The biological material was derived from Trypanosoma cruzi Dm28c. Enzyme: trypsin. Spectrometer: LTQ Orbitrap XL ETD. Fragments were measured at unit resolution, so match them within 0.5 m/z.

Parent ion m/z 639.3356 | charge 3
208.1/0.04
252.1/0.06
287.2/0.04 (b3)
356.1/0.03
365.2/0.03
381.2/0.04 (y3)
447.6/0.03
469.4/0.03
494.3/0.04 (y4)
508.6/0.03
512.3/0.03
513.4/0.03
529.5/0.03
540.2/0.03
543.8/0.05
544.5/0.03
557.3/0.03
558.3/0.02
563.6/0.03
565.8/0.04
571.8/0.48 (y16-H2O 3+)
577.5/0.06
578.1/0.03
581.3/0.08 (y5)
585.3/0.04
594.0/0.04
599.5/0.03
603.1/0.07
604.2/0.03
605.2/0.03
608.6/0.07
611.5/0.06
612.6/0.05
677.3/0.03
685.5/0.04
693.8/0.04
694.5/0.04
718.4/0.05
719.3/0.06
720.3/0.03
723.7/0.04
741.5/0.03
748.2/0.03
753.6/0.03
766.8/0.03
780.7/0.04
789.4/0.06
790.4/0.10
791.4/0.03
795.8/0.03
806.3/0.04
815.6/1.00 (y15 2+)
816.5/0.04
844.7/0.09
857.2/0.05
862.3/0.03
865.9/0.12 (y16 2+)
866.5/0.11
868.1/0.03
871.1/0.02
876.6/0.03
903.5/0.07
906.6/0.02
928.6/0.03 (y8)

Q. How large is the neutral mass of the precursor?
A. 1914.985 Da = 3 × (m/z − 1.00728).

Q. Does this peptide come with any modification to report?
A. None to report.

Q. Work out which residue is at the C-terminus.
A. Lysine [K].

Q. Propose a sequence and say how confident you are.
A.
- GQTPSGAIEFSFISLPHK	almost certain, 99%

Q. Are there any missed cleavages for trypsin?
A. There are none.